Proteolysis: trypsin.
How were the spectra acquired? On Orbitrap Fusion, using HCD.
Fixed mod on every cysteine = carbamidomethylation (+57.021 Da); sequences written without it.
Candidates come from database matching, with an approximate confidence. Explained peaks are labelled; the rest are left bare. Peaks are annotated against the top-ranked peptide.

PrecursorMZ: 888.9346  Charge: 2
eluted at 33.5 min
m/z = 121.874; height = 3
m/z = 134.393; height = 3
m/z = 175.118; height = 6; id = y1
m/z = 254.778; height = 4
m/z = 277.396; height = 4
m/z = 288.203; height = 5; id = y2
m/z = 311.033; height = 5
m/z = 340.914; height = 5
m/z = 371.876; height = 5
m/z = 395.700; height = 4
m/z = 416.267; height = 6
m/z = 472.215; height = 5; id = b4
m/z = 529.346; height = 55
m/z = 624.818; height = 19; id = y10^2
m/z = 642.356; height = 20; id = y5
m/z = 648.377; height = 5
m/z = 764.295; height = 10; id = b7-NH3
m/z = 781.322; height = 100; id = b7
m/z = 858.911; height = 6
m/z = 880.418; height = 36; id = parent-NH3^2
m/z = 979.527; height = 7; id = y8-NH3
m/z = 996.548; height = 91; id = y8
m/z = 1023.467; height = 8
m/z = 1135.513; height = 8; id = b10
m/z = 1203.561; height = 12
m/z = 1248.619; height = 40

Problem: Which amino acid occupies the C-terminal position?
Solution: Arginine, i.e. R.

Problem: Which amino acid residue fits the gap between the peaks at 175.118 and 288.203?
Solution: Here the gap is 113.085, a match for leucine or isoleucine (L/I) with its residue mass of 113.084.

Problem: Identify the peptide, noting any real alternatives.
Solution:
1. RGEEGHDPKEPEQLR | firm, 99%

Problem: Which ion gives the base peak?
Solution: The signal at m/z 781.322 corresponds to b7, namely the first 7 residues (RGEEGHD), charge 1+.

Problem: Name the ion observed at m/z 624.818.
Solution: The ion y10^2 gives the peak at m/z 624.818; it corresponds to the last 10 residues (HDPKEPEQLR), charge 2+.

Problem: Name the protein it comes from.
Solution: Heterogeneous nuclear ribonucleoprotein A3 (HNRNPA3, P51991), residues 21 to 35.

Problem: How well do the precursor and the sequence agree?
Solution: Calculated m/z 888.9348 implies an error of -0.2 ppm.